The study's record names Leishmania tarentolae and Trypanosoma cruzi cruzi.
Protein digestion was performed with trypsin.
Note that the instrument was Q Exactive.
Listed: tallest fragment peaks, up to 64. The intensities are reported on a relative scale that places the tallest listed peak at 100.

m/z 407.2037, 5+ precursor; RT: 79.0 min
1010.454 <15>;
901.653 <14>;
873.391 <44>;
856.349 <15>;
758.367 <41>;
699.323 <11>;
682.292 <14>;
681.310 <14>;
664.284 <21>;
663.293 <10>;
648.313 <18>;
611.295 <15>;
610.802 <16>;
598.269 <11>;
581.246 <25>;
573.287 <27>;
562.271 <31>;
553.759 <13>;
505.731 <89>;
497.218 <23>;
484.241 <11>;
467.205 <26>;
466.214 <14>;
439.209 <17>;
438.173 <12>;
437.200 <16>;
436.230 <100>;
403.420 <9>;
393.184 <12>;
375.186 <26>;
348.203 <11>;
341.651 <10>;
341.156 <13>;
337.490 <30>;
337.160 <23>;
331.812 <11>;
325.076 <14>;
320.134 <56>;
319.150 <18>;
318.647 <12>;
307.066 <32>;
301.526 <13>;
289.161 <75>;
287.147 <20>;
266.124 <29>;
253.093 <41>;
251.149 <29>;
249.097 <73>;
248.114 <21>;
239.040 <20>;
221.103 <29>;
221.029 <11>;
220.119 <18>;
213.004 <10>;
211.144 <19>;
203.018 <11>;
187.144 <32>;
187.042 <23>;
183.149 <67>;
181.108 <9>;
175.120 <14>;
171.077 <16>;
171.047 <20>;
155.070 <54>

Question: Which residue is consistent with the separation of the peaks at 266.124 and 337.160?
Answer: Observed difference: 71.036. Matching residue: alanine (A). Residue mass: 71.037.

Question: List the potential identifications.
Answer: QHAFNTLPLHDANHFGGR
Est. probability: 99%

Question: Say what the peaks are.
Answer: 175.120 (y1), 183.149 (int. LP-28), 211.144 (int. LP), 248.114 (b2-18), 249.097 (b2-17), 251.149 (int. LH), 253.093 (int. HD), 266.124 (b2), 287.147 (y5(2+)), 289.161 (y3), 319.150 (b3-18), 320.134 (b3-17), 337.160 (b3), 337.490 (y9(3+)), 341.156 (b6-18(2+)), 341.651 (b6-17(2+)), 348.203 (int. PLH), 375.186 (y10(3+)), 436.230 (y4), 437.200 (y8(2+)), 438.173 (int. HDAN), 466.214 (b4-18), 467.205 (b4-17), 497.218 (y9-17(2+)), 505.731 (y9(2+)), 553.759 (y10-17(2+)), 562.271 (y10(2+)), 573.287 (y5), 581.246 (b5-17), 598.269 (b5), 610.802 (y11(2+)), 648.313 (int. PLHDAN), 681.310 (b6-18), 682.292 (b6-17), 699.323 (b6), 758.367 (y7), 873.391 (y8), 1010.454 (y9)

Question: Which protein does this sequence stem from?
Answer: Uncharacterized protein (C4B63_21g41, A0A2V2VGP1, Trypanosoma cruzi), residues 42 to 59; number of other genes with the same peptide: 2.

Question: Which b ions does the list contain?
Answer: b2, b3, b5 and b6.

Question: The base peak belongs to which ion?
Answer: m/z 436.230 is y4: the last 4 residues (FGGR), charge 1+.